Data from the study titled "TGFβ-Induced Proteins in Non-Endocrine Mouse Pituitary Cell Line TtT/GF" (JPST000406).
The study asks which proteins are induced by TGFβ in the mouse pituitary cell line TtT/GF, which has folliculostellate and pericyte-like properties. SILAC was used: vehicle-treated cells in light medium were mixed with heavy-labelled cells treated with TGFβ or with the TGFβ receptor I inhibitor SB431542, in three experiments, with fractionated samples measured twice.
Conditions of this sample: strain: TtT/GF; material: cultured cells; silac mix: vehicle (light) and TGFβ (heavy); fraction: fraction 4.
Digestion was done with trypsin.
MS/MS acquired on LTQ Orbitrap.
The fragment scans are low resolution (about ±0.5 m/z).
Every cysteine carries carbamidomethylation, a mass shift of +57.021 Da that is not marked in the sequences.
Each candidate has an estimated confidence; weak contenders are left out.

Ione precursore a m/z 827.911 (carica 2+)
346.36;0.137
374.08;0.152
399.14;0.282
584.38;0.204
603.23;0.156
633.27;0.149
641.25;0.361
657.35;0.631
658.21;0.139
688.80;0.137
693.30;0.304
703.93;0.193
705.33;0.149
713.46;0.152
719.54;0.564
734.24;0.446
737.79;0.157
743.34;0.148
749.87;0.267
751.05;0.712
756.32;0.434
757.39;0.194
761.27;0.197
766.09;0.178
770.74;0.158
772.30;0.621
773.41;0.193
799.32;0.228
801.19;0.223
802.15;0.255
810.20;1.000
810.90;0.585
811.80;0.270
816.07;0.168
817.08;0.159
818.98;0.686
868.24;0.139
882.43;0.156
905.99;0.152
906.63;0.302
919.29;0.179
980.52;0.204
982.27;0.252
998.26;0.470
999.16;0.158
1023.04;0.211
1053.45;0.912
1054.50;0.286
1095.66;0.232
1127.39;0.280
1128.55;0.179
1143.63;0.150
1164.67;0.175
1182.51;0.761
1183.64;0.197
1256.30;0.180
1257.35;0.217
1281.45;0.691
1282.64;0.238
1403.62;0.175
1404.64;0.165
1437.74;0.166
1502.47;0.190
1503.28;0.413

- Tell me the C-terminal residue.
  K = lysine.

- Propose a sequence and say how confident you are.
  GCGVVEFK(+6)DEEFVK(+6)
Match probability: 99%

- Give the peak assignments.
  - b(4), 374.08
- y(3), 399.14
- y(10)^2+, 641.25
- y(5), 657.35
- y(5) M+1, 658.21
- y(12)^2+, 719.54
- y(6), 772.30
- y(6) M+1, 773.41
- y(13)^2+, 799.32
- precursor-18^2+, 818.98
- b(9), 998.26
- b(9) M+1, 999.16
- y(8), 1053.45
- y(8) M+1, 1054.50
- b(10), 1127.39
- b(10) M+1, 1128.55
- y(9), 1182.51
- y(9) M+1, 1183.64
- y(10), 1281.45
- y(10) M+1, 1282.64
- b(12), 1403.62
- b(12) M+1, 1404.64
- y(12), 1437.74
- b(13), 1502.47

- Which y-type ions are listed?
  y3, y5, y6, y8, y9, y10, y12 and y13.

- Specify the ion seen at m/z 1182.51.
  The peak at m/z 1182.51 is y(9): the last 9 residues (EFKDEEFVK), charge 1+.

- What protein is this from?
  Myelin expression factor 2 (Myef2, Q8C854), residues 133 to 146.

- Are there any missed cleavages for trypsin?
  Missed sites: 0.